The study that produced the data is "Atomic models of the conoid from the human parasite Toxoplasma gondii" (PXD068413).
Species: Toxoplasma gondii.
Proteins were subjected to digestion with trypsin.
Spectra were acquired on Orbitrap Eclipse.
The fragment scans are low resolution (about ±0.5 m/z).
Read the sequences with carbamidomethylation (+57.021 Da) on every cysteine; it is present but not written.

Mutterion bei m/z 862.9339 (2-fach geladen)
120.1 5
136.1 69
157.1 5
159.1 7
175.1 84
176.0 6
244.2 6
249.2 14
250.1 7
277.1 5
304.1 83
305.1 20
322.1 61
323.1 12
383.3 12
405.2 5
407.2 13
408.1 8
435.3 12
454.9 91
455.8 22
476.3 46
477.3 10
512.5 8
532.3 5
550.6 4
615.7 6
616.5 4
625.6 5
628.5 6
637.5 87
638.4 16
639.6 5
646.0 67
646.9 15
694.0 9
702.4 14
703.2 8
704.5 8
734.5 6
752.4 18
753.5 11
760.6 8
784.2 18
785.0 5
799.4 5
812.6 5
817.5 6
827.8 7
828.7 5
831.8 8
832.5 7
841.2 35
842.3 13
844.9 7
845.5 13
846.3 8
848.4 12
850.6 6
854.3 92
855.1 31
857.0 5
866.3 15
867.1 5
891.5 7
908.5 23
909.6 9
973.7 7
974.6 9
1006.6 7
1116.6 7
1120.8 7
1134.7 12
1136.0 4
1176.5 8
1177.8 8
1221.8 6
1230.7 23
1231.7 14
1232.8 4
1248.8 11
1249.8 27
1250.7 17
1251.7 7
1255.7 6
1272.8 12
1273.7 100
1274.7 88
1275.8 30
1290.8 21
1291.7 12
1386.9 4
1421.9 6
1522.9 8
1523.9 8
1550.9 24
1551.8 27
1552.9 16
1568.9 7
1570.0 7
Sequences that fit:
- ASYIPGLDRFEATER (confidence 0.99)
Modified residues: none
Calculated mass: 1723.8529 Da
Bond coverage: 12 of 14
Organism: Toxoplasma gondii
Precursor neutral mass: 1723.853 Da
Peaks accounted for: 175.1 (y1) | 304.1 (y2) | 405.2 (y3) | 476.3 (y4) | 752.4 (y6) | 908.5 (y7) | 454.9 (y7²⁺) | 512.5 (y8²⁺) | 1290.8 (y11) | 646.0 (y11²⁺) | 784.2 (y13²⁺) | 159.1 (b2) | 322.1 (b3) | 435.3 (b4) | 532.3 (b5) | 702.4 (b7) | 817.5 (b8) | 973.7 (b9) | 1120.8 (b10) | 1249.8 (b11) | 1421.9 (b13) | 1550.9 (b14) | 157.1 (y1-H2O) | 734.5 (y6-H2O) | 891.5 (y7-NH3) | 1006.6 (y8-NH3) | 1176.5 (y10-NH3) | 1272.8 (y11-H2O) | 1273.7 (y11-NH3) | 1386.9 (y12-NH3) | 799.4 (b8-H2O) | 407.2 (a4) | 1221.8 (a11) | 1522.9 (a14) | 854.3 (precursor-H2O²⁺) | 120.1 (immonium F) | 136.1 (immonium Y) | 477.3 (y4 isotope) | 753.5 (y6 isotope) | 909.6 (y7 isotope) | 1250.7 (b11 isotope) | 1274.7 (y11-NH3 isotope) | 1291.7 (y11 isotope) | 1551.8 (b14 isotope)